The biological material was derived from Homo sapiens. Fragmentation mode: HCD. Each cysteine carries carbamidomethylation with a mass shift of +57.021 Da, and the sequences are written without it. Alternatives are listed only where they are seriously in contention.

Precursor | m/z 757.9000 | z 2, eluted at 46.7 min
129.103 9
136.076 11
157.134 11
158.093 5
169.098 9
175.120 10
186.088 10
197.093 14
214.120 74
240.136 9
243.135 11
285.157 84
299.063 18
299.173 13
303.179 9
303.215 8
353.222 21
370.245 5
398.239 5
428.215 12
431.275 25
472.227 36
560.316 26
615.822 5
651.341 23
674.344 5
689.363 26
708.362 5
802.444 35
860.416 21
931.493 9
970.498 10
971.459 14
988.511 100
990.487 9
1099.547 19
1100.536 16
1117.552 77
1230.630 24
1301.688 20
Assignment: VNALEGELEEQRK [near certain]
Modified residues: none; Formula: C63H107N19O24; Monoisotopic mass: 1513.7736 Da; Explained intensity: 79%; Source protein: Huntingtin-interacting protein 1-related protein (HIP1R, O75146); Taxon: Homo sapiens; Order not fixed by the main ion series: R12-K13
Peak annotations: 303.22 is y2+, 431.28 is y3+, 560.32 is y4+, 689.36 is y5+, 802.44 is y6+, 931.49 is y7+, 988.51 is y8+, 1117.55 is y9+, 1230.63 is y10+, 615.82 is y10++, 1301.69 is y11+, 651.34 is y11++, 708.36 is y12++, 214.12 is b2+, 285.16 is b3+, 398.24 is b4+, 129.10 is y1-H2O+, 970.50 is y8-H2O+, 1099.55 is y9-H2O+, 1100.54 is y9-NH3+, 197.09 is b2-NH3+, 370.25 is a4+, 158.09 is internal NA-CO, 186.09 is internal NA, 243.14 is internal LE, 299.17 is internal NAL, 428.22 is internal NALE